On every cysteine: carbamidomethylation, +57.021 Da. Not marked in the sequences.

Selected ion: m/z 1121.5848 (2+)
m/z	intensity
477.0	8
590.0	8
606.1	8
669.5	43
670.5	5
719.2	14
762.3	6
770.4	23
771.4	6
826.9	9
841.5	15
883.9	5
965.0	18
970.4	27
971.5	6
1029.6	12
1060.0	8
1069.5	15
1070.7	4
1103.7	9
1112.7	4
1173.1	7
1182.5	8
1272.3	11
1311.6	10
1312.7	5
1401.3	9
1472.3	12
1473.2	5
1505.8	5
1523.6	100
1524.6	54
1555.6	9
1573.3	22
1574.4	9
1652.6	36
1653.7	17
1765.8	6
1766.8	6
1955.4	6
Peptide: AIEYIEPDELVEATPHFIR (90%)
Modified residues: none
Calculated monoisotopic mass: 2241.1317 Da
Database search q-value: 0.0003
Protein match: Large ribosomal subunit assembly factor BipA (bipA, B2UQ24)
Position in protein: 573-591
Protein's organism: Akkermansia muciniphila
Measured neutral mass: 2241.155 Da
Stretches of unproven order: A1-I2, P7-D8, P15-R19
Annotated peaks:
y5: 669.5
y6 +T: 770.4
y7 +A: 841.5
y8 +E: 970.4
y9 +V: 1069.5
y10 +L: 1182.5
y11 +E: 1311.6
y13 +PD: 1523.6
y13^2: 762.3
y14 +E: 1652.6
y14^2: 826.9
y15 +I: 1765.8
y15^2: 883.9
y16^2 +Y: 965.0
y17^2 +E: 1029.6
b4: 477.0
b5 +I: 590.0
b6 +E: 719.2
b11: 1272.3
b12 +E: 1401.3
b13 +A: 1472.3
b14 +T: 1573.3
y13-H2O: 1505.8
b14-H2O: 1555.6
y5 13C: 670.5
y6 13C: 771.4
y8 13C: 971.5
y9 13C: 1070.7
y11 13C: 1312.7
b13 13C: 1473.2
y13 13C: 1524.6
b14 13C: 1574.4
y14 13C: 1653.7
y15 13C: 1766.8

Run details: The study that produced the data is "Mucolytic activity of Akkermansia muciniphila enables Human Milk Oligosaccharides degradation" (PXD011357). Sample from Akkermansia muciniphila ATCC BAA-835. The study asks whether Akkermansia muciniphila can grow on human milk and degrade human milk oligosaccharides using its mucin-degrading enzymes. Label-free proteomics compared cells grown in basal medium with purified mucin (15 h) against cells grown with 10% human milk (48 h), with 4 biological replicates each and each gel lane cut into three slices. Sample conditions: strain: Muc T (ATCC BAA-835); material: cells; genotype: wild type; medium: basal medium with 0.5% purified mucin; time: 15 h. Protease used: trypsin. Which instrument and fragmentation? LTQ Orbitrap and CID. Fragments were measured at unit resolution, so match them within 0.5 m/z.